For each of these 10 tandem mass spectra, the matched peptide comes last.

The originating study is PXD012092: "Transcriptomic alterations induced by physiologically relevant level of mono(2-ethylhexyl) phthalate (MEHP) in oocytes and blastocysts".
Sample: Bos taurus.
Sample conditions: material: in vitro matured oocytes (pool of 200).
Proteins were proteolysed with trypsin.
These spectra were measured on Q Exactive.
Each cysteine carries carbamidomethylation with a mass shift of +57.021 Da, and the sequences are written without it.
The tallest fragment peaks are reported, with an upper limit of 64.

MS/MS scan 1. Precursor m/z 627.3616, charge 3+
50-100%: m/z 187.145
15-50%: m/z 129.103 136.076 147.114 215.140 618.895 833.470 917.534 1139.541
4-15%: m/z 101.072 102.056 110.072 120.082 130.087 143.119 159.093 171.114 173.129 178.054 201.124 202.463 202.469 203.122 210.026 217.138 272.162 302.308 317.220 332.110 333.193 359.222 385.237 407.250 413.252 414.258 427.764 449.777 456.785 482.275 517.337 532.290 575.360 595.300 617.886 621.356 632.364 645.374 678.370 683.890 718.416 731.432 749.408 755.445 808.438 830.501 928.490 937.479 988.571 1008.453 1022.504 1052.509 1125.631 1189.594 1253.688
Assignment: TLGNKIQHASVVDSLGLK
Match confidence: 99%
Not ruled out: none
Calculated mass: 1879.0527 Da
Bond coverage: 13 of 17
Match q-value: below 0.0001
Labelled peaks:
101.072,Q immonium
110.072,H immonium
129.103,y1-H2O
130.087,y1-NH3
143.119,internal LG-CO
147.114,y1
171.114,internal LG
173.129,internal SL-CO
187.145,a2
201.124,internal SL
215.140,b2
272.162,b3
317.220,y3
413.252,internal LGNK
482.275,b9++
517.337,y5
621.356,prec-H2O+++
632.364,y6
683.890,y13++
731.432,y7
755.445,b7
830.501,y8
833.470,y16++
917.534,y9
988.571,y10
1125.631,y11
1253.688,y12

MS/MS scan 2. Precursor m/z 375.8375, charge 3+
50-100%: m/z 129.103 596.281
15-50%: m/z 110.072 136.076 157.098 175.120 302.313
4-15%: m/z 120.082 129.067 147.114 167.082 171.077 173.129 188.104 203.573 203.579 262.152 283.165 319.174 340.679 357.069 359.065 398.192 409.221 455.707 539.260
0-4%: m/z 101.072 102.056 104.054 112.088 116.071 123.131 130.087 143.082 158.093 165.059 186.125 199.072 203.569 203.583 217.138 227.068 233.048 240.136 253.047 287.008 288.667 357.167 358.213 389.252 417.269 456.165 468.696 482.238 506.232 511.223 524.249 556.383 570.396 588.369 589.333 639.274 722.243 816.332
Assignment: NTDDDRFSR
Match confidence: 99%
Not ruled out: none
Calculated mass: 1124.4847 Da
Bond coverage: 8 of 8
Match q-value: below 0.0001
Labelled peaks:
112.088,R-NH3 immonium
120.082,F immonium
158.093,y1-NH3
175.120,y1
188.104,a2
199.072,b2-NH3
262.152,y2
283.165,y4++
340.679,y5++
398.192,y6++
409.221,y3
455.707,y7++
506.232,y8++

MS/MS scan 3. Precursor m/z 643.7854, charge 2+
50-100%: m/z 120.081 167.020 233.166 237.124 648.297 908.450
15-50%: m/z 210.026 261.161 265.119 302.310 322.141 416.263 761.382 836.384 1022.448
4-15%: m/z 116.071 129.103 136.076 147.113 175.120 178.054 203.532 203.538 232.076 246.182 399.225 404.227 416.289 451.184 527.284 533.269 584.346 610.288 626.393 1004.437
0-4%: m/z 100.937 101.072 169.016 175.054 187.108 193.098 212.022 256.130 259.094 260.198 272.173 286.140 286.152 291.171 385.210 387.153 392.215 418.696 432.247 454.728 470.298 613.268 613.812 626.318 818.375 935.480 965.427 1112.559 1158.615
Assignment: TYGEPESMGTSK
Match confidence: 99%
Not ruled out: none
Calculated mass: 1285.5496 Da
Bond coverage: 6 of 11
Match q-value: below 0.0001
Labelled peaks:
129.103,y1-H2O
136.076,Y immonium
147.113,y1
237.124,a2
265.119,b2
322.141,b3
392.215,y4
418.696,y8++
451.184,b4
610.288,y6
818.375,y8-H2O
836.384,y8
965.427,y9
1004.437,y10-H2O
1022.448,y10

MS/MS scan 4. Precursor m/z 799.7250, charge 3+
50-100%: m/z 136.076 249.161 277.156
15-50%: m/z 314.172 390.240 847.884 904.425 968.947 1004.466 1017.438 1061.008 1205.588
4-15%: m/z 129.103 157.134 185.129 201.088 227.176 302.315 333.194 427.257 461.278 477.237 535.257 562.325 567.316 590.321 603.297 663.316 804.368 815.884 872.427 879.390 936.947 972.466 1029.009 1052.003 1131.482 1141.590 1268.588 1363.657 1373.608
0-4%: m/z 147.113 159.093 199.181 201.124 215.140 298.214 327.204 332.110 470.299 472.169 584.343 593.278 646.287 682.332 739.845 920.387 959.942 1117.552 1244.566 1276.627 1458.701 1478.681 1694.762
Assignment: YLLAEISEDSAPTKTDQGPSM[+15.9949]K
Match confidence: 99%
Not ruled out: none
Calculated mass: 2396.1417 Da
Bond coverage: 15 of 21
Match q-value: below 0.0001
Labelled peaks:
129.103,y1-H2O
136.076,Y immonium
147.113,y1
157.134,internal LA-CO
185.129,internal LA
199.181,internal LL-CO
201.088,internal AE
201.124,internal IS
227.176,internal LL
249.161,a2
277.156,b2
298.214,internal LLA
314.172,internal LAE
327.204,internal PTK
332.110,internal SED
390.240,b3
427.257,internal LLAE
461.278,b4
535.257,y5
562.325,a5
590.321,b5
603.297,y11++
646.287,y6-NH3
663.316,y6
682.332,y13++
739.845,y14++
804.368,y15++
815.884,y16-CH4SO++
847.884,y16++
872.427,y17-CH4SO++
879.390,y8
904.425,y17++
936.947,y18-CH4SO++
959.942,y18-H2O++
968.947,y18++
972.466,y19-CH4SO++
1004.466,y19++
1029.009,y20-CH4SO++
1052.003,y20-H2O++
1061.008,y20++
1117.552,y21++
1141.590,y11-CH4SO
1205.588,y11
1276.627,y12
1363.657,y13
1478.681,y14
1694.762,y16

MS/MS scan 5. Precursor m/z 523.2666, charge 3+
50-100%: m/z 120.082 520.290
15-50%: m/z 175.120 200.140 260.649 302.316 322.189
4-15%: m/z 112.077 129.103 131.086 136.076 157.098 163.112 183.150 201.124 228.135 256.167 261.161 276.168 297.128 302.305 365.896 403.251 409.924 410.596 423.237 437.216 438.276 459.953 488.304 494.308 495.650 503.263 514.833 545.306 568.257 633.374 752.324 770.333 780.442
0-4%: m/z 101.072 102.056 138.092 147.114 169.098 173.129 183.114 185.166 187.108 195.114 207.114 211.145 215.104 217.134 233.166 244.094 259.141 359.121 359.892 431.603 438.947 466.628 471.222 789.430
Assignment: NLNEDTTFLPFTR
Match confidence: 99%
Not ruled out: none
Calculated mass: 1566.7678 Da
Bond coverage: 8 of 12
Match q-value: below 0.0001
Labelled peaks:
102.056,E immonium
120.082,F immonium
175.120,y1
183.150,internal LP-CO
200.140,a2
211.145,internal LP
228.135,b2
233.166,internal FL-CO
244.094,internal NE
259.141,y2-NH3
260.649,y4++
261.161,internal FL
276.168,y2
359.121,internal NED
423.237,y3
471.222,b4
503.263,y4-NH3
520.290,y4
633.374,y5
770.333,b7-H2O
780.442,y6

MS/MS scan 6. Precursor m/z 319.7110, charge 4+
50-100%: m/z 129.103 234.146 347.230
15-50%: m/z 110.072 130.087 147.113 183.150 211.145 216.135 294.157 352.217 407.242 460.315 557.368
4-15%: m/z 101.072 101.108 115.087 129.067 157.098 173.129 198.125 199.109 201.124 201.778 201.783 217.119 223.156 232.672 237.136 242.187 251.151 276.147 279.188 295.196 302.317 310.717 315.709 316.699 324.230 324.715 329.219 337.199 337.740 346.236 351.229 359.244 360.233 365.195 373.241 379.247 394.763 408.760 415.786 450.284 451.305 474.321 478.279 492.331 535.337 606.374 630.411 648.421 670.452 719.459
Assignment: AGVHIKLPLLSK
Match confidence: 99%
Not ruled out: none
Calculated mass: 1274.8074 Da
Bond coverage: 9 of 11
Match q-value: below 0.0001
Labelled peaks:
101.072,a2
101.108,K immonium
110.072,H immonium
129.067,b2
129.103,y1-H2O
130.087,y1-NH3
147.113,y1
157.098,internal GV
173.129,internal LS-CO
183.150,internal LP-CO
201.124,internal LS
211.145,internal LP
216.135,y2-H2O
217.119,y2-NH3
223.156,internal HI-CO
234.146,y2
237.136,internal VH
242.187,internal IK
251.151,internal HI
279.188,y5++
294.157,internal GVH
324.230,internal LPL
329.219,y3-H2O
337.199,a4
347.230,y3
351.229,b7-H2O++
360.233,b7++
365.195,b4
379.247,internal HIK
407.242,internal GVHI
408.760,b8++
450.284,a5
460.315,y4
478.279,b5
492.331,internal HIKL
557.368,y5
606.374,b6
670.452,y6
719.459,b7

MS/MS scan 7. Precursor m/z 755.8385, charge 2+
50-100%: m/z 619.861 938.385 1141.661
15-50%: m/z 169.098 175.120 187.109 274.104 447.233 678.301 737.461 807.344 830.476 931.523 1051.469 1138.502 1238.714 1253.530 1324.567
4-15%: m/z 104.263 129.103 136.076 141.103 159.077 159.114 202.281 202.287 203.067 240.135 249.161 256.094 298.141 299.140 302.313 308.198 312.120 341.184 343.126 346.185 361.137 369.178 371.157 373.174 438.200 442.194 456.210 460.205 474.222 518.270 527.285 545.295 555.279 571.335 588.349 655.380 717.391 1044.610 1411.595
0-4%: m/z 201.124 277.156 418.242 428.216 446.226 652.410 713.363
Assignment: VSADSIMECATGNR
Match confidence: 99%
Not ruled out: none
Calculated mass: 1509.6552 Da
Bond coverage: 12 of 13
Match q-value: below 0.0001
Labelled peaks:
159.077,internal SA
159.114,a2
169.098,b2-H2O
175.120,y1
187.109,b2
201.124,internal SI
203.067,internal DS
240.135,b3-H2O
256.094,internal SAD-H2O
274.104,internal SAD
346.185,y3
361.137,internal SADS
373.174,b4
442.194,b5-H2O
447.233,y4
460.205,b5
518.270,y5
555.279,b6-H2O
678.301,y6
807.344,y7
938.385,y8
1051.469,y9
1138.502,y10
1253.530,y11
1324.567,y12
1411.595,y13

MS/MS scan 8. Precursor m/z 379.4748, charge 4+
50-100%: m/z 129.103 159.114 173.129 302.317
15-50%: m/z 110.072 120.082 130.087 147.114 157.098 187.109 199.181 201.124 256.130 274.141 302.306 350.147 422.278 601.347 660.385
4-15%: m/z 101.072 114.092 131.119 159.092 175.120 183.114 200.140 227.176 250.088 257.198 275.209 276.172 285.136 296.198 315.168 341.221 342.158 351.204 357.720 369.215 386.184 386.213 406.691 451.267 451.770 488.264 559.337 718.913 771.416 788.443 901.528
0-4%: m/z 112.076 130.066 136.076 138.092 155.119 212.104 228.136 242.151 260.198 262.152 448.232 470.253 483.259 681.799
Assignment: SVSLNLLQTHFKK
Match confidence: 99%
Not ruled out: none
Calculated mass: 1513.8617 Da
Bond coverage: 9 of 12
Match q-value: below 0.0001
Labelled peaks:
101.072,Q immonium
110.072,H immonium
120.082,F immonium
129.103,y1-H2O
130.087,y1-NH3
147.114,y1
159.114,a2
173.129,internal SL-CO
183.114,internal SL-H2O
187.109,b2
199.181,internal LL-CO
200.140,internal LN-CO
201.124,internal SL
227.176,internal LL
228.136,internal LN
242.151,internal LQ
256.130,b3-H2O
257.198,y2-H2O
274.141,b3
275.209,y2
276.172,internal FK
285.136,internal HF
315.168,internal SLN
341.221,internal LNL
369.215,b4-H2O
386.184,internal THF
386.213,y6-NH3++
422.278,y3
451.267,y7++
451.770,y7++ M+1
483.259,b5-H2O
559.337,y4
660.385,y5
771.416,y6-NH3
788.443,y6
901.528,y7

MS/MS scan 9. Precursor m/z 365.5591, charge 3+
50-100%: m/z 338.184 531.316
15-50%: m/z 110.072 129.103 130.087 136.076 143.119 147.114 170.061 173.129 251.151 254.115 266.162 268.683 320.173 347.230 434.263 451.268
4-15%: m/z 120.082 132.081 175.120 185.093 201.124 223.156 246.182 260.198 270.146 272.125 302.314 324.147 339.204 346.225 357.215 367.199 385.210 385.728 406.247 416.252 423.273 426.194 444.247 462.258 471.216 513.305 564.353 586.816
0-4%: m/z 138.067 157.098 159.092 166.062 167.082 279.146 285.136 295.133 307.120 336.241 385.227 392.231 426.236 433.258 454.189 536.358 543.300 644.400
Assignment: SIHILPSSIK
Match confidence: 99%
Not ruled out: none
Calculated mass: 1093.6495 Da
Bond coverage: 8 of 9
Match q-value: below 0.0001
Labelled peaks:
110.072,H immonium
129.103,y1-H2O
130.087,y1-NH3
147.114,y1
157.098,internal PS-CO
167.082,internal PS-H2O
173.129,a2
185.093,internal PS
201.124,b2
223.156,internal IH-CO
251.151,internal IH
254.115,internal PSS-H2O
260.198,y2
266.162,y5++
272.125,internal PSS
320.173,b3-H2O
338.184,b3
347.230,y3
385.210,internal LPSS
416.252,y4-H2O
423.273,a4
433.258,b4-H2O
434.263,y4
451.268,b4
513.305,y5-H2O
531.316,y5
536.358,a5
564.353,b5
644.400,y6

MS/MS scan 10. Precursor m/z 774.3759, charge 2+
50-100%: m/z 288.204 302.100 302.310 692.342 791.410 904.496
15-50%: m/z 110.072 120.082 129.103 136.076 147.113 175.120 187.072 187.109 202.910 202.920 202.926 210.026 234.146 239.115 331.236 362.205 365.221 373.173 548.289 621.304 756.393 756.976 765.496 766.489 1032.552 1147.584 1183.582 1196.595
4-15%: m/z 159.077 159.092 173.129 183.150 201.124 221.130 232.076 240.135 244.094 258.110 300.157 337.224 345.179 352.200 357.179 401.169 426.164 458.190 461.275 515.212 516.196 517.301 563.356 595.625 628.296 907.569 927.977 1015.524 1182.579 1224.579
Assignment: GEDVDQLVACVQSK
Match confidence: 99%
Not ruled out: none
Calculated mass: 1546.7297 Da
Bond coverage: 12 of 13
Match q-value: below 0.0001
Labelled peaks:
129.103,y1-H2O
147.113,y1
159.077,a2
187.072,b2
232.076,internal AC
234.146,y2
244.094,internal DQ
302.100,b3
345.179,y3-NH3
357.179,internal DQL
362.205,y3
373.173,a4
401.169,b4
458.190,internal DVDQ
461.275,y4
516.196,b5
621.304,y5
692.342,y6
791.410,y7
904.496,y8
1015.524,y9-NH3
1032.552,y9
1147.584,y10